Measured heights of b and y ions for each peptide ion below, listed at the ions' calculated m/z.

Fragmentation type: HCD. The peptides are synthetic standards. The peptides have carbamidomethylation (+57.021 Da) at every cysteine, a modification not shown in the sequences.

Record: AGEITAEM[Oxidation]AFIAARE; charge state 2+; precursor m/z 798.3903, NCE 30
129.066 ... 210 = b2
148.060 ... 20 = y1
258.108 ... 1000 = b3
304.162 ... 140 = y2
371.193 ... 130 = b4
375.199 ... 210 = y3
446.236 ... 600 = y4
462.734 ... 10 = y8++
472.240 ... 120 = b5
527.255 ... 30 = y9++
543.277 ... 60 = b6
559.320 ... 270 = y5
613.298 ... 40 = y11++
669.840 ... 30 = y12++
672.320 ... 50 = b7
706.388 ... 260 = y6
777.425 ... 260 = y7
819.355 ... 30 = b8
890.392 ... 30 = b9
924.461 ... 200 = y8
1037.461 ... 30 = b10
1053.503 ... 300 = y9
1124.541 ... 360 = y10
1225.588 ... 460 = y11
1338.672 ... 30 = y12

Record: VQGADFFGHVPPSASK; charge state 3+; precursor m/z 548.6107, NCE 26
147.113 ... 40 = y1
228.134 ... 200 = b2
234.145 ... 50 = y2
285.156 ... 10 = b3
293.663 ... 20 = y6++
411.727 ... 10 = y8++
440.238 ... 20 = y9++
471.220 ... 20 = b5
480.222 ... 40 = b9++
489.267 ... 30 = y5
513.772 ... 40 = y10++
529.756 ... 20 = b10++
586.320 ... 340 = y6
587.306 ... 100 = y11++
644.820 ... 60 = y12++
680.338 ... 50 = y13++
685.388 ... 50 = y7
708.849 ... 1000 = y14++
772.878 ... 100 = y15++
822.447 ... 20 = y8
879.468 ... 50 = y9
959.437 ... 20 = b9
1026.537 ... 20 = y10

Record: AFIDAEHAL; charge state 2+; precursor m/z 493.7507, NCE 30
132.102 ... 510 = y1
203.139 ... 160 = y2
219.113 ... 850 = b2
332.197 ... 40 = b3
340.198 ... 460 = y3
384.698 ... 60 = y7++
447.224 ... 30 = b4
458.232 ... 40 = y8++
469.241 ... 90 = y4
540.278 ... 330 = y5
655.305 ... 1000 = y6
768.389 ... 860 = y7
915.457 ... 50 = y8

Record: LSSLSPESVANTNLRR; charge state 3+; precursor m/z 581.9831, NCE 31
175.119 ... 110 = y1
201.123 ... 220 = b2
288.155 ... 70 = b3
422.741 ... 20 = y7++
488.271 ... 10 = b5
515.791 ... 160 = y9++
580.313 ... 80 = y10++
628.839 ... 1000 = y11++
672.355 ... 870 = y12++
728.897 ... 280 = y13++
772.413 ... 900 = y14++
773.438 ... 40 = y6
815.929 ... 740 = y15++